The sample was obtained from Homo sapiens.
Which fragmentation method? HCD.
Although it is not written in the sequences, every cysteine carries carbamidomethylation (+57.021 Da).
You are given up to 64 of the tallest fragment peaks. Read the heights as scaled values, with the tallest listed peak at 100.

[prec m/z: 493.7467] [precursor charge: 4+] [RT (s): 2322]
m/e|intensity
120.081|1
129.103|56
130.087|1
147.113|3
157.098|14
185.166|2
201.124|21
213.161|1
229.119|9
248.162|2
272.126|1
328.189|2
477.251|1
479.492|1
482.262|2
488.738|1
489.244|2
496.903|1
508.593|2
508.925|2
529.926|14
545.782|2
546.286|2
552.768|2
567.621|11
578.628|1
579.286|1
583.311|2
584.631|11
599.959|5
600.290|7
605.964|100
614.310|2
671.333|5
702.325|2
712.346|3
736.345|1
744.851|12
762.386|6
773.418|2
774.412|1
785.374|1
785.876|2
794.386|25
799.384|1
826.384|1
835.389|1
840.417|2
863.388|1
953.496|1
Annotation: 147.113 -> y(1) +K; 248.162 -> y(2) +T; 482.262 -> y(4) +SF; 583.311 -> y(5) +T; 840.417 -> y(7) +QE; 953.496 -> y(8) +L; 477.251 -> y(8)²⁺; 545.782 -> y(9)²⁺ +H; 614.310 -> y(10)²⁺ +H; 671.333 -> y(11)²⁺ +N; 744.851 -> y(12)²⁺ +M(ox); 496.903 -> y(12)³⁺; 794.386 -> y(13)²⁺ +V; 529.926 -> y(13)³⁺; 567.621 -> y(14)³⁺ +I; 605.964 -> y(15)³⁺ +D; 479.492 -> y(16)⁴⁺ +V; 157.098 -> b(2) +GV; 272.126 -> b(3) +D; 130.087 -> y(1)-NH3; 736.345 -> y(12)-NH3²⁺; 762.386 -> y(13)-CH4SO²⁺; 785.374 -> y(13)-H2O²⁺; 785.876 -> y(13)-NH3²⁺; 129.103 -> a(2); 489.244 -> prec-H2O⁴⁺; 185.166 -> internal IV-CO; 201.124 -> internal DI-CO; 213.161 -> internal IV; 229.119 -> internal DI; 328.189 -> internal VDI; 120.081 -> imm F; 546.286 -> y(9)²⁺+i
Possible identities:
1. GVDIVM(ox)NHHLQETSFTK (confident)
Elemental formula: C85H134N24O28S
Calculated mass: 1970.9520 Da
Error: +2.9 ppm
Cleavages seen: 14 of 16
From protein: Translationally-controlled tumor protein (TPT1, P13693)
Measured neutral mass: 1970.958 Da
Residues the ladder does not order: Q11-E12, S14-F15